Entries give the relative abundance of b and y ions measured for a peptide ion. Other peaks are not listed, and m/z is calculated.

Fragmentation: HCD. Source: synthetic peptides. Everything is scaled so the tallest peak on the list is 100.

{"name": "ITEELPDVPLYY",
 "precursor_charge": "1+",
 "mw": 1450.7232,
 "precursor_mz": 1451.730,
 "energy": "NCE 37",
 "msms": [[182.081,6,"y1"],[215.139,54,"b2"],[344.182,27,"b3"],[345.145,85,"y2"],[458.229,4,"y3"],[473.224,100,"b4"],[555.281,33,"y4"],[586.308,14,"b5"],[654.350,4,"y5"],[897.456,2,"b8"]]}

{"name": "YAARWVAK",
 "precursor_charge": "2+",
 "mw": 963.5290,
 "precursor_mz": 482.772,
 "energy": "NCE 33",
 "msms": [[147.113,100,"y1"],[218.150,58,"y2"],[235.108,24,"b2"],[306.145,2,"b3"],[317.218,7,"y3"],[324.666,6,"b5++"],[365.722,3,"y6++"],[374.200,2,"b6++"],[401.240,19,"y7++"],[409.719,2,"b7++"],[462.246,38,"b4"],[503.298,7,"y4"],[648.325,48,"b5"],[659.399,8,"y5"],[730.436,68,"y6"],[747.394,79,"b6"],[801.473,78,"y7"],[818.431,89,"b7"]]}

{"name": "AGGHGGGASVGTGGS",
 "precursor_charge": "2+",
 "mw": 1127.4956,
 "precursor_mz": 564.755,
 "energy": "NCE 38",
 "msms": [[106.050,32,"y1"],[163.071,36,"y2"],[220.093,22,"y3"],[323.146,36,"b4"],[378.162,19,"y5"],[380.168,41,"b5"],[437.189,22,"b6"],[494.211,25,"b7"],[565.248,54,"b8"],[652.280,100,"b9"],[751.348,32,"b10"],[808.370,48,"b11"]]}

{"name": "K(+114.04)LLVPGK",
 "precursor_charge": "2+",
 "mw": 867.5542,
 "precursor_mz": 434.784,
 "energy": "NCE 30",
 "msms": [[147.113,26,"y1"],[204.134,24,"y2"],[301.187,100,"y3"],[356.229,13,"b2"],[400.255,11,"y4"],[469.313,13,"b3"],[513.340,15,"y5"],[568.382,20,"b4"],[626.424,8,"y6"]]}

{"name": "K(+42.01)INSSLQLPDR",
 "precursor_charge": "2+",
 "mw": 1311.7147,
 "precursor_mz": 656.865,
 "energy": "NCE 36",
 "msms": [[175.119,31,"y1"],[284.197,18,"b2"],[290.146,2,"y2"],[387.199,43,"y3"],[398.240,9,"b3"],[485.272,2,"b4"],[500.283,17,"y4"],[628.341,13,"y5"],[741.425,14,"y6"],[828.457,18,"y7"],[915.489,29,"y8"],[1029.532,100,"y9"],[1142.616,16,"y10"]]}

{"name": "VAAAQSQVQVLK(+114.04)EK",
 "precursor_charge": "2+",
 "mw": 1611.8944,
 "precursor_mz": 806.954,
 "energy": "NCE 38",
 "msms": [[147.113,7,"y1"],[171.113,100,"b2"],[242.150,93,"b3"],[276.155,16,"y2"],[313.187,18,"b4"],[441.246,5,"b5"],[518.293,86,"y3"],[528.278,4,"b6"],[631.377,66,"y4"],[656.336,5,"b7"],[730.446,32,"y5"],[755.405,3,"b8"],[858.504,25,"y6"],[957.573,26,"y7"],[1085.631,7,"y8"],[1172.663,23,"y9"],[1300.722,3,"y10"],[1371.759,2,"y11"]]}

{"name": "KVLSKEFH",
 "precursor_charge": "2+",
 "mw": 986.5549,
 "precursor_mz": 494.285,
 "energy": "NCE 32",
 "msms": [[156.077,58,"y1"],[228.171,10,"b2"],[303.145,34,"y2"],[341.255,6,"b3"],[380.703,6,"y6++"],[428.287,5,"b4"],[430.237,9,"y7++"],[432.188,16,"y3"],[560.283,13,"y4"],[647.315,46,"y5"],[685.424,4,"b6"],[760.399,100,"y6"],[832.493,6,"b7"],[859.467,41,"y7"]]}

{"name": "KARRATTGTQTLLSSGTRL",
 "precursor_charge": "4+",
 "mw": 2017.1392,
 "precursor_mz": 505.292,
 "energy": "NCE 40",
 "msms": [[132.102,14,"y1"],[200.139,2,"b2"],[267.156,1,"y5++"],[288.203,3,"y2"],[315.186,2,"b9+++"],[389.251,3,"y3"],[391.555,2,"b11+++"],[421.751,5,"b8++"],[429.249,3,"b12+++"],[446.272,25,"y4"],[472.275,23,"b9++"],[533.304,36,"y5"],[536.305,63,"b10++"],[586.828,52,"b11++"],[620.336,100,"y6"],[643.370,30,"b12++"],[699.912,4,"b13++"],[733.420,43,"y7"],[846.504,2,"y8"]]}

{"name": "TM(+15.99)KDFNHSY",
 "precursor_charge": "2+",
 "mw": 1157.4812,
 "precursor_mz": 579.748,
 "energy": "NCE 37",
 "msms": [[182.081,68,"y1"],[249.090,65,"b2"],[269.113,81,"y2"],[377.185,5,"b3"],[406.172,81,"y3"],[445.695,22,"b7++"],[455.706,31,"y7++"],[489.211,16,"b8++"],[492.212,21,"b4"],[520.215,36,"y4"],[529.224,9,"y8++"],[639.281,6,"b5"],[667.283,40,"y5"],[753.324,22,"b6"],[782.310,87,"y6"],[910.405,100,"y7"]]}

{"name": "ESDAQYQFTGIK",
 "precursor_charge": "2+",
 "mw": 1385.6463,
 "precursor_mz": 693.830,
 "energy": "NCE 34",
 "msms": [[147.113,29,"y1"],[217.082,8,"b2"],[260.197,8,"y2"],[317.218,33,"y3"],[332.109,22,"b3"],[418.266,53,"y4"],[531.205,5,"b5"],[565.334,54,"y5"],[693.393,41,"y6"],[856.456,100,"y7"],[984.515,31,"y8"],[1055.552,20,"y9"],[1170.579,13,"y10"],[1257.611,3,"y11"]]}

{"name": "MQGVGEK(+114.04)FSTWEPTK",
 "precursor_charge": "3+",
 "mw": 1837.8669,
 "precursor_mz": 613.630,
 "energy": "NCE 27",
 "msms": [[147.113,10,"y1"],[248.160,4,"y2"],[260.106,56,"b2"],[317.128,23,"b3"],[345.213,94,"y3"],[416.196,12,"b4"],[424.711,5,"y7++"],[474.256,20,"y4"],[602.260,13,"b6"],[619.314,28,"y9++"],[660.335,34,"y5"],[683.836,8,"y10++"],[712.346,50,"y11++"],[761.383,47,"y6"],[761.880,20,"y12++"],[790.391,91,"y13++"],[844.398,6,"b7"],[848.415,100,"y7"],[854.420,10,"y14++"],[995.483,62,"y8"],[1237.621,8,"y9"],[1423.685,8,"y11"]]}